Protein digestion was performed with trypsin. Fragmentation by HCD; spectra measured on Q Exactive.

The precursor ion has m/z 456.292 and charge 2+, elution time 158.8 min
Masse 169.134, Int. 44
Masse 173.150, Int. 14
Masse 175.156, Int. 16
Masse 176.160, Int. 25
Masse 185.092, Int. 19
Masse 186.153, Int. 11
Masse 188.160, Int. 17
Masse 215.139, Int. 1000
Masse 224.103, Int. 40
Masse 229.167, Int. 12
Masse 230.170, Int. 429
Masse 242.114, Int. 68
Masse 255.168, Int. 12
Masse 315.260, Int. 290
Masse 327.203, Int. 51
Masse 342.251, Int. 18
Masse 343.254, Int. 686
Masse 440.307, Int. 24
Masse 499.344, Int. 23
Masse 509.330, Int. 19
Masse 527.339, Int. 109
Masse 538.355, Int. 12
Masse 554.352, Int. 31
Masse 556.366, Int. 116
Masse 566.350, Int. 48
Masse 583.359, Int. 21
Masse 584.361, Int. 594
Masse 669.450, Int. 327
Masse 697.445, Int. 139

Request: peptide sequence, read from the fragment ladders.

The precursor, m/z 456.292 with charge state 2+, has neutral mass 910.569 Da.

Here is the b series, read from the N-terminus and starting from a proton (1.007):
b1 343.254: +342.247 = L/I with the terminal +229.16
b2 440.307: +97.053 = P
b3 527.339: +87.032 = S
b4 584.361: +57.022 = G
b5 697.445: +113.084 = L/I
Interval from the last b ion to the full peptide (MH+ less H2O): 196.12 = a gap consistent with P + V

Combined: [TMT6plex]-LPSGL[196.12]. These steps give only the mass of each gap. Leu and Ile weigh the same, so both are written L.

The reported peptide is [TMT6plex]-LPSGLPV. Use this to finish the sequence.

196.12: PV, 196.121 by calculation
Total: 910.569 Da calculated, 910.569 Da from the precursor.

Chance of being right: 95%
Matched peaks: 215.14 -> y2 +PV, 343.25 -> b1 +[TMT6plex]-L, 440.31 -> b2 +P, 527.34 -> b3 +S, 584.36 -> b4 +G, 697.45 -> b5 +L, 509.33 -> b3-H2O, 566.35 -> b4-H2O, 315.26 -> a1, 499.34 -> a3, 556.37 -> a4, 669.45 -> a5, 185.09 -> internal PS, 224.10 -> internal PSG-H2O, 242.11 -> internal PSG, 230.17 -> tag ion